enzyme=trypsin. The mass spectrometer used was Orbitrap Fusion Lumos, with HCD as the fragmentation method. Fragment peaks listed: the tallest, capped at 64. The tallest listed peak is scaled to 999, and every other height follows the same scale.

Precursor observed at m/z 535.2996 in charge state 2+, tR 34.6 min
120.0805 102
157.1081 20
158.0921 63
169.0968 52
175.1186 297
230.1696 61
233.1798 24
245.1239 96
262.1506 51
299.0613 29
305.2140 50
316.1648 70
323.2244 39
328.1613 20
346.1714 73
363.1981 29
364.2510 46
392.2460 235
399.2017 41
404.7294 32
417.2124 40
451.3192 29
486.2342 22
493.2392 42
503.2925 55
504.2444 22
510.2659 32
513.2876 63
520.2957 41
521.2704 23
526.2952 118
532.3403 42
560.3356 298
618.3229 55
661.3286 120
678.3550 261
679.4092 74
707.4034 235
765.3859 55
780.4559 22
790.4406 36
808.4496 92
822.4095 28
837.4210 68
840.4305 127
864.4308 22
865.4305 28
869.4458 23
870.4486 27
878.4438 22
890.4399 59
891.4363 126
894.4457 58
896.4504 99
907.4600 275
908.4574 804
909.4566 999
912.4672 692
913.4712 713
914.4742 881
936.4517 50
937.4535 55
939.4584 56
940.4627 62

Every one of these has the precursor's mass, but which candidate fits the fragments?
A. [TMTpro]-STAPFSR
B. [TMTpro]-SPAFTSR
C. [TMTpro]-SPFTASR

The answer is B, [TMTpro]-SPAFTSR.

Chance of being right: 0.99
Explained peaks:
- y1, 175.1186
- y2, 262.1506
- y3, 363.1981
- y4, 510.2659
- y6, 678.3550
- b1, 392.2460
- b3, 560.3356
- b4, 707.4034
- b5, 808.4496
- y1-H2O, 157.1081
- y1-NH3, 158.0921
- y2-NH3, 245.1239
- y3-NH3, 346.1714
- y4-NH3, 493.2392
- y6-NH3, 661.3286
- b5-H2O, 790.4406
- a1, 364.2510
- a3, 532.3403
- a4, 679.4092
- a5, 780.4559
- parent-H2O++, 526.2952
- int. PAF, 316.1648
- int. PAFT, 417.2124
- int. PAFTS, 504.2444
- imm F, 120.0805
- whole tag, 305.2140